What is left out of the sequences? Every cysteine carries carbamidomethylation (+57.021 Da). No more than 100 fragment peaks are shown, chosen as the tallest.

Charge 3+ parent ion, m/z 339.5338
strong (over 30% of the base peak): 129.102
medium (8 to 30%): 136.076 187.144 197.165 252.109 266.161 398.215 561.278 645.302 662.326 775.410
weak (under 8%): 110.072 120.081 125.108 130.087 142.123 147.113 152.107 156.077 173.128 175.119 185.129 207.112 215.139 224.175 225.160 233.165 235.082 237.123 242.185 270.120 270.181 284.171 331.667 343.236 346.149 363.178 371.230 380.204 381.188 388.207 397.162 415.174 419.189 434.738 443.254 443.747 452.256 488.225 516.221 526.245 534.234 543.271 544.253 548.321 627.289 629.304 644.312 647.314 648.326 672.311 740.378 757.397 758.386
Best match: IKLTYNHK (99%)
PTMs: none
Calculated monoisotopic mass: 1015.5815 Da
Precursor mass error: -1.9 ppm
Bonds covered: 7 of 7
From protein: AP-1 complex subunit gamma-1 (AP1G1, O43747)
Location: 796-803
Taxon: Homo sapiens
Residues the ladder does not order: none
Identified fragments: y1 +K at 147.11 | y2 +H at 284.17 | y3 +N at 398.22 | y4 +Y at 561.28 | y5 +T at 662.33 | y5²⁺ at 331.67 | y6 +L at 775.41 | y6²⁺ at 388.21 | y7²⁺ +K at 452.26 | b2 +IK at 242.19 | y1-H2O at 129.10 | y1-NH3 at 130.09 | y2-H2O at 266.16 | y3-H2O at 380.20 | y3-NH3 at 381.19 | y4-H2O at 543.27 | y4-NH3 at 544.25 | y5-H2O at 644.31 | y5-NH3 at 645.30 | y6-H2O at 757.40 | y6-NH3 at 758.39 | y7-H2O²⁺ at 443.25 | y7-NH3²⁺ at 443.75 | b2-H2O at 224.18 | b2-NH3 at 225.16 | int. LT-CO at 187.14 | int. LT at 215.14 | int. NH at 252.11 | int. KLT at 343.24 | int. YNH at 415.17 | int. TYNH at 516.22 | imm. H at 110.07 | imm. Y at 136.08

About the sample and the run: The sample was sourced from Homo sapiens. enzyme=trypsin. The technique used to fragment the peptides was HCD.